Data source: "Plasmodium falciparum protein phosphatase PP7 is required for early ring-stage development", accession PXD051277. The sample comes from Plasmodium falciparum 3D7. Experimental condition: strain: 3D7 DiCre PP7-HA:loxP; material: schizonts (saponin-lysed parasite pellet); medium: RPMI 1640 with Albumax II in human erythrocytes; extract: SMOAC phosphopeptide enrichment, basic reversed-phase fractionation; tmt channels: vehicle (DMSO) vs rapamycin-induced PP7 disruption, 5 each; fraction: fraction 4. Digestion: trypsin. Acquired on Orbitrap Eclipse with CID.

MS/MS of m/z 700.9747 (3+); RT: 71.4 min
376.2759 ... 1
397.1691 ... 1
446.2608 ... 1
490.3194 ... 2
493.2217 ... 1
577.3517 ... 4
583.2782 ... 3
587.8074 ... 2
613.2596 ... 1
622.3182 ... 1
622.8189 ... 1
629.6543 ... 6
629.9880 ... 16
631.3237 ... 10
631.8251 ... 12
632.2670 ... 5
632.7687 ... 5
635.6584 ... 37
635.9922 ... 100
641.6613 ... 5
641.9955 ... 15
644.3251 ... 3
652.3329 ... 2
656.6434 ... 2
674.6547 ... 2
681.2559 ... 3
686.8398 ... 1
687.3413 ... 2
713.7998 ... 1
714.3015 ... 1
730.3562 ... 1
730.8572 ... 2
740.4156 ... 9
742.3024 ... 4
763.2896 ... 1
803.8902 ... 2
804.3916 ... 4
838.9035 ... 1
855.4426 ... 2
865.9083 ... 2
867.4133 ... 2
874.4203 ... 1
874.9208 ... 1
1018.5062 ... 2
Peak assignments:
m/z 376.2759: y1
m/z 397.1691: b1
m/z 446.2608: b2-H3PO4
m/z 490.3194: y2
m/z 493.2217: b6-H3PO4^2+
m/z 577.3517: y3
m/z 587.8074: y7^2+
m/z 613.2596: b3-H3PO4
m/z 622.3182: y8-H2O^2+
m/z 622.8189: y8-H2O^2+ iso1
m/z 631.3237: y8^2+
m/z 631.8251: y8^2+ iso1
m/z 632.2670: b8-H3PO4^2+
m/z 632.7687: b8-H3PO4^2+ iso1
m/z 681.2559: b8^2+
m/z 686.8398: y9-H2O^2+
m/z 687.3413: y9-H2O^2+ iso1
m/z 713.7998: b9-H3PO4^2+
m/z 714.3015: b9-H3PO4^2+ iso1
m/z 730.3562: y10-H3PO4^2+
m/z 730.8572: y10-H3PO4^2+ iso1
m/z 740.4156: y4
m/z 742.3024: b4-H3PO4
m/z 803.8902: y11-H3PO4^2+
m/z 804.3916: y11-H3PO4^2+ iso1
m/z 855.4426: y5
m/z 1018.5062: y6
Top candidate: [+229.1629]-S[+79.9663]FS[+79.9663]ESRYDYSNK[+229.1629] (favoured, 70%); [+229.1629]-S[+79.9663]FSES[+79.9663]RYDYSNK[+229.1629] (outside chance, 25%)
Same sequence; the site is what is uncertain.